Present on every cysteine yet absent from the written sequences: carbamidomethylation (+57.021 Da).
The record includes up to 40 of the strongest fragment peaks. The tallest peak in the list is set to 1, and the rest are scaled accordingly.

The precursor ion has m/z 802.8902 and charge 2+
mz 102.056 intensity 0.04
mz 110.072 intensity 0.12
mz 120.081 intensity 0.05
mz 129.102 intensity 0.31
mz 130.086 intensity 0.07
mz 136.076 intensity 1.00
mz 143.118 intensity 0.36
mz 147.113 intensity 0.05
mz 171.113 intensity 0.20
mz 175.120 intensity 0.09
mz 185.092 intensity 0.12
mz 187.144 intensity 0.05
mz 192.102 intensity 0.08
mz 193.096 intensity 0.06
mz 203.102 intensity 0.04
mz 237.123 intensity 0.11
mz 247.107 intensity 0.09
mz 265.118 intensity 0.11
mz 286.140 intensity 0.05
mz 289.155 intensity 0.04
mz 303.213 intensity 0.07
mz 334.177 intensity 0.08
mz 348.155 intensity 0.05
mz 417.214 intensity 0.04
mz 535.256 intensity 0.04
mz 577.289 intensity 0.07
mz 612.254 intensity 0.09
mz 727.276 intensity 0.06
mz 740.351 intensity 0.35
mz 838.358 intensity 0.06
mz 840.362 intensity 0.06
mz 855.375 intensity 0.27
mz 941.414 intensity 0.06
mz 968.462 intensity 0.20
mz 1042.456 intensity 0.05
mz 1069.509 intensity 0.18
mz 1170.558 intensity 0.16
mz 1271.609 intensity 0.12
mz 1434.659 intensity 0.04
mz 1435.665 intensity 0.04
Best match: AVYTTTLDYNCRK 99%
Modified residues: only the fixed ones
Monoisotopic mass: 1603.7664 Da
Matched intensity: 81%
Cleavages seen: 10 of 12
Organism: Homo sapiens
Observed mass: 1603.766 Da
Peak identities:
129.102: y1-H2O
130.086: y1-NH3
136.076: imm Y
143.118: a2
147.113: y1
171.113: b2
185.092: int(TT-H2O)
203.102: int(TT)
237.123: int(YT-CO)
247.107: int(YT-H2O)
265.118: int(YT)
303.213: y2
334.177: b3
417.214: b4-H2O
535.256: y8 2+
577.289: y4
740.351: y5
838.358: y6-NH3
855.375: y6
968.462: y7
1069.509: y8
1170.558: y9
1271.609: y10
1434.659: y11
1435.665: y11 isotope

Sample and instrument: Organism(s): Homo sapiens. Recorded for this sample: material: peripheral blood mononuclear cells; treatment: inflammatory stimulation plus dexamethasone; extract: nuclear proteins; method: Q Exactive LC-MS/MS. The protease used was trypsin. Fragmentation type: HCD.